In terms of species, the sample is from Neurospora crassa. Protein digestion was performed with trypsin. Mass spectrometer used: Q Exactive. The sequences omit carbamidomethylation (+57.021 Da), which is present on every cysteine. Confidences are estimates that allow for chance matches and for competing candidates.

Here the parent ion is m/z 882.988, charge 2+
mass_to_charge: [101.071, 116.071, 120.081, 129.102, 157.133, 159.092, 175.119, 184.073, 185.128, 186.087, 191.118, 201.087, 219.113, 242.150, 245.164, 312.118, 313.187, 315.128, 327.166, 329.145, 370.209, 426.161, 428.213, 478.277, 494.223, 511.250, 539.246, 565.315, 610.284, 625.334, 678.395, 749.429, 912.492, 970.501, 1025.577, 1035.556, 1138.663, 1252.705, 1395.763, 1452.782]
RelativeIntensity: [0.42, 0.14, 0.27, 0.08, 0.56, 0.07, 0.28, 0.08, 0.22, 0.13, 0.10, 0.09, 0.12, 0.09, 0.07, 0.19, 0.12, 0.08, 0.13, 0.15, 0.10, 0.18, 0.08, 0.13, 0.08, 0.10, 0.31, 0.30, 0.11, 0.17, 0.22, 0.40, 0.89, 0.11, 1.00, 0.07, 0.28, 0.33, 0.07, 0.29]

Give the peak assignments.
{"y_9": 1025.58, "y_8": 912.49, "a_2": 157.13, "immonium Q": 101.07, "y_7": 749.43, "y_11": 1252.71, "y_5": 565.32, "y_13": 1452.78, "y_1": 175.12, "y_10": 1138.66, "immonium F": 120.08, "y_6": 678.40, "b_2": 185.13, "internal-QGE[Methyl]": 329.15, "internal-QG": 186.09, "y_4": 478.28, "b_3": 313.19, "b_6-NH3": 610.28, "b_4": 370.21, "internal-GE[Methyl]": 201.09, "internal-IQ": 242.15, "internal-GE[Methyl]N": 315.13, "internal-GE[Methyl]NI": 428.21, "y_12": 1395.76}

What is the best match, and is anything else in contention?
- AIQGE[Methyl]NIIYALSGFVR (0.90)

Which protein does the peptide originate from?
Small ribosomal subunit protein eS21 (crp-7, O93798), residues 45 to 60.

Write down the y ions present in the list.
y1, y4, y5, y6, y7, y8, y9, y10, y11, y12 and y13.